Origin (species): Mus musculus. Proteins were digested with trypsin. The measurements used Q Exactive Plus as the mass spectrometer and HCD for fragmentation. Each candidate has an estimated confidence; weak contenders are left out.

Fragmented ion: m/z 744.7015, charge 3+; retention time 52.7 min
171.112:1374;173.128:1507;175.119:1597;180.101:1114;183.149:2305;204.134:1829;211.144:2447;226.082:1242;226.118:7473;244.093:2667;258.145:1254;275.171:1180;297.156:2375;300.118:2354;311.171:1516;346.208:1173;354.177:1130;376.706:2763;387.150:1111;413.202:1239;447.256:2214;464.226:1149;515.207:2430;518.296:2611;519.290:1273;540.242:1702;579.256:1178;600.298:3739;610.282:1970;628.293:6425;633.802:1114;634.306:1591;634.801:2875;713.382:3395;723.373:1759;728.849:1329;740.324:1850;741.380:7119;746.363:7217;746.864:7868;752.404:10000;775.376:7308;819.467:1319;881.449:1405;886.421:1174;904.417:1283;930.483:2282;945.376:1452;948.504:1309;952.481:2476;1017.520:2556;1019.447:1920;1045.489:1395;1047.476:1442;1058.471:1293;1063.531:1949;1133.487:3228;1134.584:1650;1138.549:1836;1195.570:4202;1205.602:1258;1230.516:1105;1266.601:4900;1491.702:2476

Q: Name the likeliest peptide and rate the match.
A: LPSDSAGIPQAGGEAEPHATAAGK - high, 99%

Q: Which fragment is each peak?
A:
204.134 y2
275.171 y3
346.208 y4
447.256 y5
518.296 y6
752.404 y8
376.706 y8++
881.449 y9
952.481 y10
1138.549 y12
1195.570 y13
1266.601 y14
633.802 y14++
746.363 y16++
211.144 b2
413.202 b4
628.293 b7
741.380 b8
258.145 y3-NH3
610.282 b7-H2O
723.373 b8-H2O
183.149 a2
600.298 a7
713.382 a8
171.112 int GI
226.082 int GGE-H2O
226.118 int PQ
244.093 int GGE
297.156 int PQA
300.118 int PSD
354.177 int PQAG
387.150 int PSDS
515.207 int PSDSAG
540.242 int PQAGGE
634.306 y14++ 13C
746.864 y16++ 13C

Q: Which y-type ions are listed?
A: y2, y3, y4, y5, y6, y8, y9, y10, y12, y13, y14 and y16.

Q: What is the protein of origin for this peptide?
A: Zinc finger and BTB domain-containing protein 18 (Zbtb18, Q9WUK6), residues 187 to 210.